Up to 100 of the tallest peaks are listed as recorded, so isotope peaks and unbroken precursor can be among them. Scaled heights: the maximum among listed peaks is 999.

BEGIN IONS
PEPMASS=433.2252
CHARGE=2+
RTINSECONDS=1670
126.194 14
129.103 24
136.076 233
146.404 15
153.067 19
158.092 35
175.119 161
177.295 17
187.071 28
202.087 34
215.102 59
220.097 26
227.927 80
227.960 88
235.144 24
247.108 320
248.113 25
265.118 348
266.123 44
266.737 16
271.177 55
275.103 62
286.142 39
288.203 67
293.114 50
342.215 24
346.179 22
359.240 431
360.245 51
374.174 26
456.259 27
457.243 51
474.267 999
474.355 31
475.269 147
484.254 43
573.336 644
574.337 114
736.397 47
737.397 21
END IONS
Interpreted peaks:
ion	m/z
y1 +R	175.119
y2 +L	288.203
y3 +A	359.240
y4 +D	474.267
y5 +V	573.336
y6 +Y	736.397
b2 +EY	293.114
y1-NH3	158.092
y2-NH3	271.177
y3-NH3	342.215
y4-H2O	456.259
y4-NH3	457.243
b2-H2O	275.103
b3-H2O	374.174
a2	265.118
int. DA	187.071
int. VD	215.102
int. VDA	286.142
immonium Y	136.076
a2 M+1	266.123
y3 M+1	360.245
y4 M+1	475.269
y5 M+1	574.337
y6 M+1	737.397
Candidate: EYVDALR 0.99
Modified residues: none; Formula: C38H60N10O13; Precursor mass error: +2.0 ppm; Explained intensity: 83%; Protein: Apolipoprotein A-I (Apoa1, G5BQH5); Organism: Heterocephalus glaber; Measured neutral mass: 864.436 Da; Order not fixed by the main ion series: none

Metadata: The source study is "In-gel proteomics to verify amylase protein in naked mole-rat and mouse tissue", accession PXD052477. Species listed for the study: Mus musculus and Heterocephalus glaber. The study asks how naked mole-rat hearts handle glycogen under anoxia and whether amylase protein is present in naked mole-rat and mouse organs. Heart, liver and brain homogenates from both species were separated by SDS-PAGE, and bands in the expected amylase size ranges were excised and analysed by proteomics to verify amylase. Recorded for this sample: extract: in-gel tryptic digest. Peptides were generated by digestion with trypsin. Tandem mass spectra were obtained on Orbitrap Exploris 480 by means of HCD fragmentation.